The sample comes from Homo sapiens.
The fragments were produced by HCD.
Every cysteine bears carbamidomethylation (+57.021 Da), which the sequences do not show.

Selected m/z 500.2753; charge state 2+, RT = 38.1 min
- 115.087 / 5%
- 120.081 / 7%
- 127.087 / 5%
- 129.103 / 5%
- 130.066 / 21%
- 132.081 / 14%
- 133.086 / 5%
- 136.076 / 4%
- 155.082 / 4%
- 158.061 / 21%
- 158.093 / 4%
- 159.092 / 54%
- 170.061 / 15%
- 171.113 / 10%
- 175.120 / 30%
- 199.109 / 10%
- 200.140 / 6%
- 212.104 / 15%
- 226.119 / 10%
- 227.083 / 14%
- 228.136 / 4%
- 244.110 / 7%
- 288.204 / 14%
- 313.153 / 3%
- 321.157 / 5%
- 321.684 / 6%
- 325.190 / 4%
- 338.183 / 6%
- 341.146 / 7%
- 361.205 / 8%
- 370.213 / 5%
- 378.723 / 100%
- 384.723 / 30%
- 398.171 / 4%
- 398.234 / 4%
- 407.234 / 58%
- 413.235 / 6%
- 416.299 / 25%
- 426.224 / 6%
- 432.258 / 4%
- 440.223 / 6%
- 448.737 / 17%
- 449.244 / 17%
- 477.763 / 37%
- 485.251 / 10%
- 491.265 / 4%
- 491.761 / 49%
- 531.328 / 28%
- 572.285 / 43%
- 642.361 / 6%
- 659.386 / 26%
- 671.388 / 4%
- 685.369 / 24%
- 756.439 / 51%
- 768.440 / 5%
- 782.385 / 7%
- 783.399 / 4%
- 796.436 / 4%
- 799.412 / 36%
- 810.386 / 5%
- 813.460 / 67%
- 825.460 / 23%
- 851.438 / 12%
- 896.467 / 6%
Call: WGPQDKLR
Match confidence: 0.99
Modifications: none
Precursor error: +6.3 ppm
Bonds covered: 7 of 7
Protein: Opioid growth factor receptor (OGFR, Q9NZT2)
Organism: Homo sapiens
Observed mass: 998.536 Da
Stretches of unproven order: none
Ions assigned: 127.087 GP-28 internal | 155.082 GP internal | 158.093 y1-17 | 159.092 Imm-W | 175.120 y1 | 226.119 PQ internal | 244.110 b2 | 288.204 y2 | 321.684 y5-17^2 | 341.146 PQD internal | 370.213 y6-17^2 | 378.723 y6^2 | 398.171 GPQD internal | 407.234 y7^2 | 416.299 y3 | 491.265 precursor-18^2 | 491.761 precursor-17^2 | 531.328 y4 | 642.361 y5-17 | 659.386 y5 | 756.439 y6 | 796.436 y7-17 | 813.460 y7